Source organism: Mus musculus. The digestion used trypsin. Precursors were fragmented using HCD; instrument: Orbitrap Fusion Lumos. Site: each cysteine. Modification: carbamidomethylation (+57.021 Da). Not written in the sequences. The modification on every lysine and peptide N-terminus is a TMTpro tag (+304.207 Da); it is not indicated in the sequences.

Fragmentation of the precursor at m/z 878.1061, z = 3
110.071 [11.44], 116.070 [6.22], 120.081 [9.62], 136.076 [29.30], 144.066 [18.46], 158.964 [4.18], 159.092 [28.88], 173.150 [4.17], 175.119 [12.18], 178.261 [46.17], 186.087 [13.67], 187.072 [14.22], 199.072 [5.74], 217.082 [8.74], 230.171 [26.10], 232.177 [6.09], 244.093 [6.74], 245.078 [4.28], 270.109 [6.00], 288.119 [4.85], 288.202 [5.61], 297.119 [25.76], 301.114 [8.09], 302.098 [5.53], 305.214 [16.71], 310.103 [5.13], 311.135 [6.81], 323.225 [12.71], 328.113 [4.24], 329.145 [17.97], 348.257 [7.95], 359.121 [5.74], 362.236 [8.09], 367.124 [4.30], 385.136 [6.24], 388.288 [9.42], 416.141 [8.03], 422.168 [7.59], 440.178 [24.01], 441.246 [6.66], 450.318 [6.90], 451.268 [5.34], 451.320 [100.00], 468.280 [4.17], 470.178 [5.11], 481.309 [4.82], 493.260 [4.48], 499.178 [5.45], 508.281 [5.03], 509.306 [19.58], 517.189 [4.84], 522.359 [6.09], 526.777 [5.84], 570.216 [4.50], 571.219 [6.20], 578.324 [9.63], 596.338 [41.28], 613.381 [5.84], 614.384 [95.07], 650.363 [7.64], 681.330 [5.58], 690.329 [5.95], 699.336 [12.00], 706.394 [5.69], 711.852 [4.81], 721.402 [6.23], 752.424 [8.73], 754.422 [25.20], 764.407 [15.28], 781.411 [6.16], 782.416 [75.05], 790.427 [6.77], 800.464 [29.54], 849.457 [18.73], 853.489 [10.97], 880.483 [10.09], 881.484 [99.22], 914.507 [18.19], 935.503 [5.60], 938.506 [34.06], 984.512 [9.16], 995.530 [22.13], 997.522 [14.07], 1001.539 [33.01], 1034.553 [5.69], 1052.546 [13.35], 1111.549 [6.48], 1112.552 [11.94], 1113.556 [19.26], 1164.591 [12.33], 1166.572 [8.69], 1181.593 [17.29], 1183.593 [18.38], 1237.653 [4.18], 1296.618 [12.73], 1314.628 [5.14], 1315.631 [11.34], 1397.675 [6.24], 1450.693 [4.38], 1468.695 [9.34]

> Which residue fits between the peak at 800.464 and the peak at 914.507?
The gap amounts to 114.043; the matching residue is asparagine (N) at residue mass 114.043.

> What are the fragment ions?
120.081 = Imm-F, 136.076 = Imm-Y, 159.092 = Imm-W, 187.072 = int. GE, 199.072 = int. DT-H2O, 217.082 = int. DT, 244.093 = int. GGE, 245.078 = int. ED, 270.109 = int. DTA-H2O, 288.119 = int. DTA, 301.114 = int. GGGE, 302.098 = int. GED, 305.214 = tag ion, 359.121 = int. GGED, 362.236 = b1, 451.320 = y1, 481.309 = a2, 509.306 = b2, 578.324 = b3-H2O, 596.338 = b3, 614.384 = y2, 754.422 = a4, 764.407 = b4-H2O, 782.416 = b4, 800.464 = y3, 853.489 = a5, 881.484 = b5, 914.507 = y4, 938.506 = b6, 984.512 = y5-NH3, 995.530 = b7, 1001.539 = y5, 1052.546 = b8, 1164.591 = y6, 1181.593 = b9, 1296.618 = b10, 1397.675 = b11, 1450.693 = b12-H2O, 1468.695 = b12

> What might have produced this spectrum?
GFSWVGGGEDTAYSNWYK
How sure: 99%

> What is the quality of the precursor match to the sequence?
The calculated value is m/z 878.1036, and the resulting error is +2.8 ppm.

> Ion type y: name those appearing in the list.
y1, y2, y3, y4, y5 and y6.